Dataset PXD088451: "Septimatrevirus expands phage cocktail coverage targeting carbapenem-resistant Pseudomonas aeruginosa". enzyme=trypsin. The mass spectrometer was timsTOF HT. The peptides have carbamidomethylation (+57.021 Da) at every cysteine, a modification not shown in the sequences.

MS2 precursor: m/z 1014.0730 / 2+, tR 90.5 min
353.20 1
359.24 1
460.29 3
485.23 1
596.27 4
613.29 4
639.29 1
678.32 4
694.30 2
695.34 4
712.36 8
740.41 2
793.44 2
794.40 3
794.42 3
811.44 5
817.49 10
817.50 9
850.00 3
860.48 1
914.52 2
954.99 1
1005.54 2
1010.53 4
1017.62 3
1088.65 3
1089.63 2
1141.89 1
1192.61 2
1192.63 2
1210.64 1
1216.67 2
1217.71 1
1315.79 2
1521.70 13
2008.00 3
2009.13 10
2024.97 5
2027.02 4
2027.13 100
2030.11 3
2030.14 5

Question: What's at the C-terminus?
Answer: It is arginine (R).

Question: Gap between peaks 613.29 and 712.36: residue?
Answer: The observed gap, 99.07, agrees with the residue mass of valine (V), 99.07.

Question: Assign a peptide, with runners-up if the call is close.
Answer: QAEVGQVVQATVPIFTLAR (confidence 99%)

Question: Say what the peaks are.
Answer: [(2027.13, "prec"), (817.49, "y7"), (712.36, "b7"), (811.44, "b8"), (1010.53, "b10"), (695.34, "b7-NH3"), (596.27, "b6-NH3"), (613.29, "b6"), (850.00, "y16++"), (1017.62, "y9"), (794.40, "b8-NH3"), (460.29, "y4"), (1088.65, "y10"), (914.52, "y17++"), (1315.79, "y12"), (1005.54, "prec-NH3++"), (1192.63, "b12-H2O"), (485.23, "b5"), (359.24, "y3"), (1210.64, "b12")]

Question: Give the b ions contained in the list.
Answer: b5, b6, b7, b8, b10 and b12.

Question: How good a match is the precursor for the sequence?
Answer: m/z (calc) = 1014.0678; error = +5.1 ppm.